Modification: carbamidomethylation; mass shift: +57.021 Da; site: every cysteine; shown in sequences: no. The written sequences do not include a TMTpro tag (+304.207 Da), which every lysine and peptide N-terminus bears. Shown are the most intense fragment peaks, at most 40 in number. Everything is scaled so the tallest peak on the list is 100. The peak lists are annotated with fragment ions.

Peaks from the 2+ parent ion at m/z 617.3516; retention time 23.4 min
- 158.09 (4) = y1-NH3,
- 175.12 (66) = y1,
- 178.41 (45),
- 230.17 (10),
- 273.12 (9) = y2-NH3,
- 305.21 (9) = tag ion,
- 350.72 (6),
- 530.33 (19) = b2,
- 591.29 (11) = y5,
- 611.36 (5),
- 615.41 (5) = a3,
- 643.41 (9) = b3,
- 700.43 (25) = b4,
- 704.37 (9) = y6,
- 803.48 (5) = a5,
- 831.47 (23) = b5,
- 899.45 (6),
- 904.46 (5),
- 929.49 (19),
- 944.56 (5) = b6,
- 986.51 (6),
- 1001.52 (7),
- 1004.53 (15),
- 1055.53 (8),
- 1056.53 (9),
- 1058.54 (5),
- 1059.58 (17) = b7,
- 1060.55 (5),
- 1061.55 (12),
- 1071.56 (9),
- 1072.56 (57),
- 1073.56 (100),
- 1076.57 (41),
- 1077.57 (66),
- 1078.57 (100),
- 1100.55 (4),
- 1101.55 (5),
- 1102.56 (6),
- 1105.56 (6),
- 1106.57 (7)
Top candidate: PQLGMIDR
Reliability: very high, 99%
Chemical formula: C47[13C]7H93N13[15N]2O15S
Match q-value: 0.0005
From protein: Poly [ADP-ribose] polymerase 1 (PARP1, P09874)
Measured neutral mass: 1232.689 Da
Order not fixed by the main ion series: P1-Q2

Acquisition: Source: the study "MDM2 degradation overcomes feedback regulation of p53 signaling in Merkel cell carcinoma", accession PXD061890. In terms of species, the sample is from Homo sapiens. Protein cleavage by trypsin. Instrument: Orbitrap Fusion Lumos, HCD.